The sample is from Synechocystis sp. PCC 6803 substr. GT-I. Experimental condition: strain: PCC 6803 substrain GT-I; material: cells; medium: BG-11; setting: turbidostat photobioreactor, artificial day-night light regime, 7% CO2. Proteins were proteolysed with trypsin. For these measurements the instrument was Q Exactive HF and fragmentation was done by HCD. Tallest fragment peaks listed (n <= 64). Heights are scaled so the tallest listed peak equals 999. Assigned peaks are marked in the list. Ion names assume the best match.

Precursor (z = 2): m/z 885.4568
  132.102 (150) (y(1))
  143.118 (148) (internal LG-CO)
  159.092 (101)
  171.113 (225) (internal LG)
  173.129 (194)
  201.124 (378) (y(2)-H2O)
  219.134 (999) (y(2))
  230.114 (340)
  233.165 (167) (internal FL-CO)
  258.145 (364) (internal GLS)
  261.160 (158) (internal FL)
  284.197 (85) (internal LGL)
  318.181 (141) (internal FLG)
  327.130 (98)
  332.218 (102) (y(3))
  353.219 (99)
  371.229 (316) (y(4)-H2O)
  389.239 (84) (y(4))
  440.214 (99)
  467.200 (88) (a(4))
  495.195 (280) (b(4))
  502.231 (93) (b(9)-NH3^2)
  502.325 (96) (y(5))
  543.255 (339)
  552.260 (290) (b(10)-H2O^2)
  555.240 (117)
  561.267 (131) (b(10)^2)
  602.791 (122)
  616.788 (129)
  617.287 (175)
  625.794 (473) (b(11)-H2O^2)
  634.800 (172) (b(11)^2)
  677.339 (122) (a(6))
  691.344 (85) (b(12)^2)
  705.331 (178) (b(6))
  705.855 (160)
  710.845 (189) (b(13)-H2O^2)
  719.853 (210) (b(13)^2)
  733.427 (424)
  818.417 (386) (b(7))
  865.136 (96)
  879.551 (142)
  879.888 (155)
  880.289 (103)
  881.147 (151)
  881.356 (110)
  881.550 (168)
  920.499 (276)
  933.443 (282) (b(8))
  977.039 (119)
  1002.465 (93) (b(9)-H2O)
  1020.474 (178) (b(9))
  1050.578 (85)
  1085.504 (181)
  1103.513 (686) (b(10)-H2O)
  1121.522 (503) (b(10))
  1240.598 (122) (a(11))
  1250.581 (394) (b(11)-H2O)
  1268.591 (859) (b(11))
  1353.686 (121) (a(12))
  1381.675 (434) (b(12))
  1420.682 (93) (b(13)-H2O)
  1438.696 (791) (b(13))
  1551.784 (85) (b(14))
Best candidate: DQNHPLLDSTFLGLSL (99%)
Calculated mass: 1768.8996 Da; Explained intensity: 73%; Bonds covered: 11 of 15; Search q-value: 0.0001; Neutral mass: 1768.899 Da